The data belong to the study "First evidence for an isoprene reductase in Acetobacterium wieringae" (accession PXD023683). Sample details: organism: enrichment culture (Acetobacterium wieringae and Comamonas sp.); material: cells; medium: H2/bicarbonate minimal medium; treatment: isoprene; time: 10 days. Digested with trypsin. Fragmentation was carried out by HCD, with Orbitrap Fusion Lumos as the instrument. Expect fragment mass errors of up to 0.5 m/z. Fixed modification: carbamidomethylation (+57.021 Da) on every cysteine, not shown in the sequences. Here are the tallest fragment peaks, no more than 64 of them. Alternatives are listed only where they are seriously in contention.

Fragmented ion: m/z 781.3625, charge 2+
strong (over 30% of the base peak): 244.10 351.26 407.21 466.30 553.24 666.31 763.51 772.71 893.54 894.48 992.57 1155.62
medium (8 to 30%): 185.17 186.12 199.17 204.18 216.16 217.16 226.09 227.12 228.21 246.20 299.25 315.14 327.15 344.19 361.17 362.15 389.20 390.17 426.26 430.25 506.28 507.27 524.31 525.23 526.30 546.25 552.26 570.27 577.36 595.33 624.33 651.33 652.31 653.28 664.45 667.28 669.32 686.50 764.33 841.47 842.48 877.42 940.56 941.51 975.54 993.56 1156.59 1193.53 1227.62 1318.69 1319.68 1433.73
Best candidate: QDYYVINAEDFGK
P(correct): 99%
Modifications: none; Elemental formula: C71H100N16O24; Calculated monoisotopic mass: 1560.7096 Da; Precursor error: +0.5 ppm; Share of listed intensity explained: 64%; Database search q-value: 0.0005; Neutral mass: 1560.710 Da; Order not shown by the fragments: I6-N7, G12-K13
Peak annotations:
y(8): 893.54
y(9): 992.57
b(2): 244.10
precursor-H2O++: 772.71
b(3): 407.21
y(10): 1155.62
y(6): 666.31
y(3): 351.26
b(4)-NH3: 553.24
y(8) M+1: 894.48
y(4): 466.30
y(9) M+1: 993.56
y(5): 595.33
y(11): 1318.69
b(3)-H2O: 389.20
y(2): 204.18
y(10) M+1: 1156.59
b(2)-H2O: 226.09
b(4): 570.27
b(4)-H2O: 552.26
b(5)-H2O: 651.33
y(2)-H2O: 186.12
y(5)-H2O: 577.36
y(11) M+1: 1319.68
b(10)-H2O: 1193.53
b(5): 669.32
y(12): 1433.73
y(6) M+1: 667.28
a(2): 216.16
y(9)-NH3: 975.54